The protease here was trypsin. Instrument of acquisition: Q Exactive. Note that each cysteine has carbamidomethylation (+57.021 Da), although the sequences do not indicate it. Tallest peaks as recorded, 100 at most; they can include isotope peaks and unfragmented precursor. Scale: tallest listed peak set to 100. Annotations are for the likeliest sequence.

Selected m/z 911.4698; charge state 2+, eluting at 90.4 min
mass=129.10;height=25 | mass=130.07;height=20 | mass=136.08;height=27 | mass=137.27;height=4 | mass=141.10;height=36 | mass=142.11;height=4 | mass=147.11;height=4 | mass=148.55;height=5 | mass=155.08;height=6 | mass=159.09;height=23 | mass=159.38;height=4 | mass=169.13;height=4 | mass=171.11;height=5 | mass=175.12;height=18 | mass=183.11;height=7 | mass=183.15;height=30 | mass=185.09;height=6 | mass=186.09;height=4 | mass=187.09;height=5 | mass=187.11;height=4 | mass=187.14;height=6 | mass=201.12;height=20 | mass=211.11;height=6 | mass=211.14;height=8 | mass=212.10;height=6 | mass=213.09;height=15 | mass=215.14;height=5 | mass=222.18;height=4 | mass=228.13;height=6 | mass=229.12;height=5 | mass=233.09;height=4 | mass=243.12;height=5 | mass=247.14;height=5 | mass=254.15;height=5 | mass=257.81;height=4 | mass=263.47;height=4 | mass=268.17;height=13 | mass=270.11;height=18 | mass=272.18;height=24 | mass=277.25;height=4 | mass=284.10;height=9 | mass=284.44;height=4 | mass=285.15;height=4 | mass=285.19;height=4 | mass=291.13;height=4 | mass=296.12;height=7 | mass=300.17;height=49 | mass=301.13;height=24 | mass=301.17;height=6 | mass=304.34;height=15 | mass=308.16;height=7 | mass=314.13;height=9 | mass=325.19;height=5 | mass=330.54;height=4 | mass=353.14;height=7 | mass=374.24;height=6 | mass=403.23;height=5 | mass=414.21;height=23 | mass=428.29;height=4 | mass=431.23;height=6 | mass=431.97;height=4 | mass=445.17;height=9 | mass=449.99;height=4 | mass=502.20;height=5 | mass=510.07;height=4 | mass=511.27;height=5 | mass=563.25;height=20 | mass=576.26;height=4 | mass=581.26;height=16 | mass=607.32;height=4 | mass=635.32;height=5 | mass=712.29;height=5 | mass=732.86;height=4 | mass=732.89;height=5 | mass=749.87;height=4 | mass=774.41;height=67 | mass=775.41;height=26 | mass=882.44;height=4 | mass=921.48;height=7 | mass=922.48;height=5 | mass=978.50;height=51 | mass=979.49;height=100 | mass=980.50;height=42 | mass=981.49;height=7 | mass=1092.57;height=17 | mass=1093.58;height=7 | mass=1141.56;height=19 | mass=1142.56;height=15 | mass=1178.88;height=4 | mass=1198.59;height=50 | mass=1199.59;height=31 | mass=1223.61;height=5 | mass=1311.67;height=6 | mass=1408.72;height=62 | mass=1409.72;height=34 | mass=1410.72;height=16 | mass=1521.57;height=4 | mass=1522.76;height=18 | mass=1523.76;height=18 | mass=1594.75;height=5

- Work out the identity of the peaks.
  [(774.41, "y7"), (1408.72, "y13"), (978.50, "y9"), (1198.59, "y11"), (300.17, "b2"), (1409.72, "y13 isotope"), (1199.59, "y11 isotope"), (136.08, "immonium Y"), (775.41, "y7 isotope"), (272.18, "a2"), (159.09, "immonium W"), (414.21, "b3"), (1141.56, "y10"), (175.12, "y1"), (1523.76, "y14 isotope"), (1522.76, "y14"), (1410.72, "y13 2nd isotope"), (1142.56, "y10 isotope"), (268.17, "internal PLG"), (921.48, "y8"), (1311.67, "y12"), (431.23, "internal PLGY"), (301.17, "b2 isotope"), (922.48, "y8 isotope"), (635.32, "internal PLGYGF"), (511.27, "b4"), (325.19, "internal NPL"), (607.32, "b5-NH3")]

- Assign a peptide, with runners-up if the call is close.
  IWNPLGYGFPSSSIQR
Probability correct: 99%

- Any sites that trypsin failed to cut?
  No missed cleavages.

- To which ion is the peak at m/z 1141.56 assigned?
  That peak, m/z 1141.56, is y10: the last 10 residues (YGFPSSSIQR), charge 1+.